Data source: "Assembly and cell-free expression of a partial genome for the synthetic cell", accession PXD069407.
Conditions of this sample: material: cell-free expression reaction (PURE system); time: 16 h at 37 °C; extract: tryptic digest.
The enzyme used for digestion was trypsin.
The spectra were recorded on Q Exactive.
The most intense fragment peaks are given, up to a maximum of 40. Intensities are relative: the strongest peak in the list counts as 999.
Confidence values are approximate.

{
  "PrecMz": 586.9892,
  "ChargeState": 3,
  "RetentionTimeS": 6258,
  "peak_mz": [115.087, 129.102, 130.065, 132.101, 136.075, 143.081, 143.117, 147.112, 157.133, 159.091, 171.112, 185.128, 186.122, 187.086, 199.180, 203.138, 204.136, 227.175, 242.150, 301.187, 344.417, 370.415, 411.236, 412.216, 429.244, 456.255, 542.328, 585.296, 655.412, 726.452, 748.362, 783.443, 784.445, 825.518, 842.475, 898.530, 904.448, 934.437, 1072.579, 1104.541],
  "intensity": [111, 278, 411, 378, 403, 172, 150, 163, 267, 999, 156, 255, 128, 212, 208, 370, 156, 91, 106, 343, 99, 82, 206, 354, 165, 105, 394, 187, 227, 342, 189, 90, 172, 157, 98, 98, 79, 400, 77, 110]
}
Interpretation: GKGNVEYWVALIQPGK (0.99)
Chemical formula: C82H127N21O22
Monoisotopic mass: 1757.9465 Da
Error: -0.4 ppm
Backbone bonds with an ion: 12 of 15
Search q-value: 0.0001
Protein match: Large ribosomal subunit protein uL16 (rplP, P0ADY9)
Observed mass: 1757.946 Da
Peak assignments: y1 +K 147.112; y2 +G 204.136; y3 +P 301.187; y4 +Q 429.244; y5 +I 542.328; y6 +L 655.412; y7 +A 726.452; y8 +V 825.518; b2 +GK 186.122; b5 +GNV 456.255; b6 +E 585.296; b7 +Y 748.362; b8 +W 934.437; b10 +VA 1104.541; y1-H2O 129.102; y4-H2O 411.236; y4-NH3 412.216; internal VA-CO 143.117; internal AL-CO 157.133; internal VA 171.112; internal AL 185.128; internal LI-CO 199.180; internal LI 227.175; internal IQ 242.150; imm Y 136.075; imm W 159.091